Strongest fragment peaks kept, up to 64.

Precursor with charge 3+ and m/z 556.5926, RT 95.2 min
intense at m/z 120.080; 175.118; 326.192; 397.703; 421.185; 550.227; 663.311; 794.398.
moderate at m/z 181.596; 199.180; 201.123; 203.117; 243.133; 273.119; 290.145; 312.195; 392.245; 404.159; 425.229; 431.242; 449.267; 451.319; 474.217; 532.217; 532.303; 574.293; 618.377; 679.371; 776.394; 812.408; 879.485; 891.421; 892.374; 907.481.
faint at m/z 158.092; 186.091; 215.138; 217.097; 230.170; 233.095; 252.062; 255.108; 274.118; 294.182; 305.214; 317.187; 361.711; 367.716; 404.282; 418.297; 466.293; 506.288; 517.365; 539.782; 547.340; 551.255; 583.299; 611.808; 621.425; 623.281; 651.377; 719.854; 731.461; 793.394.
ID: (tmtpro)-SGT(ph)FDLLEMDR
Chance of being right: 99%
Elemental formula: C62[13C]7H112N15[15N]2O26PS; Monoisotopic mass: 1666.7598 Da; Precursor error: -2.3 ppm; Backbone bonds with an ion: 9 of 10; Protein: 4'-phosphopantetheine phosphatase (Pank4, Q80YV4); Measured neutral mass: 1666.756 Da; Residues whose order the peaks leave open: T3-F4
Fragment annotation: 120.08 = imm. F | 158.09 = y1-NH3 | 175.12 = y1 | 215.14 = int(LE-CO) | 243.13 = int(LE) | 273.12 = y2-NH3 | 290.15 = y2 | 305.21 = cleaved tag | 392.25 = b1 | 404.16 = y3-NH3 | 421.19 = y3 | 449.27 = b2 | 532.22 = y4-H2O | 532.30 = b3-H3PO4 | 550.23 = y4 | 663.31 = y5 | 679.37 = b4-H3PO4 | 776.39 = y6 | 794.40 = b5-H3PO4 | 891.42 = y7 | 892.37 = b5 | 907.48 = b6-H3PO4

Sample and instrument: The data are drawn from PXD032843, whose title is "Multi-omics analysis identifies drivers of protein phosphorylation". The sample was taken from Mus musculus. Experimental condition: strain: Collaborative Cross strains (mixed in multiplex); material: heart; treatment: fasted 6 hours; extract: Fe-NTA phosphopeptide enrichment; multiplexed samples: male and female mice of 58 Collaborative Cross strains plus pooled reference. The digest was prepared with trypsin. MS/MS fragmentation: HCD.